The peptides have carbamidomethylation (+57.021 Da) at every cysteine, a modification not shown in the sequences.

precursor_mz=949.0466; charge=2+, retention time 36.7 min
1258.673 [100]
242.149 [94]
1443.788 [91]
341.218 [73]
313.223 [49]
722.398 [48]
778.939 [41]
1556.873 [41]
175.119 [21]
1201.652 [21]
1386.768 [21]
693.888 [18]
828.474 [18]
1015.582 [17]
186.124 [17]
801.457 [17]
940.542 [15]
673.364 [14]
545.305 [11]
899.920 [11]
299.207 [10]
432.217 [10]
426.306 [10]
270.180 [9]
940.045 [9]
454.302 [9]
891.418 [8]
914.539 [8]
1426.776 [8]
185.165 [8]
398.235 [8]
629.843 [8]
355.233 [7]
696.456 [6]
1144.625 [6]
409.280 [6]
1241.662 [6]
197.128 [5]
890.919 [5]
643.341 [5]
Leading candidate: AGLVIGKGGETIKQLQER - confident, 99%
PTMs: none | Share of listed intensity explained: 91% | Precursor neutral mass: 1896.079 Da | Order taken from the database: A1-L3, Q16-E17
Peak labels:
1258.673 [100] y(11)
242.149 [94] b(3)
1443.788 [91] y(13)
341.218 [73] b(4)
313.223 [49] a(4)
722.398 [48] y(13)(2+)
778.939 [41] y(14)(2+)
1556.873 [41] y(14)
175.119 [21] y(1)
1201.652 [21] y(10)
1386.768 [21] y(12)
693.888 [18] y(12)(2+)
828.474 [18] y(15)(2+)
1015.582 [17] y(8)
186.124 [17] GK internal
801.457 [17] y(6)
940.542 [15] precursor-H2O(2+)+i
673.364 [14] y(5)
545.305 [11] y(4)
899.920 [11] ?
299.207 [10] IGK internal
432.217 [10] y(3)
426.306 [10] a(5)
270.180 [9] GLV internal
940.045 [9] precursor-H2O(2+)
454.302 [9] b(5)
891.418 [8] ?
914.539 [8] y(7)
1426.776 [8] ?
185.165 [8] ?
398.235 [8] ?
629.843 [8] y(11)(2+)
355.233 [7] ?
696.456 [6] ?
1144.625 [6] y(9)
409.280 [6] ?
1241.662 [6] ?
197.128 [5] ?
890.919 [5] ?
643.341 [5] ?

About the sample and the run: The sample derives from Homo sapiens. The sample: clinical group: rheumatoid arthritis; material: CD14+ monocytes; method: LC-MS/MS Q Exactive. Protease used: trypsin. How were the ions fragmented? By HCD.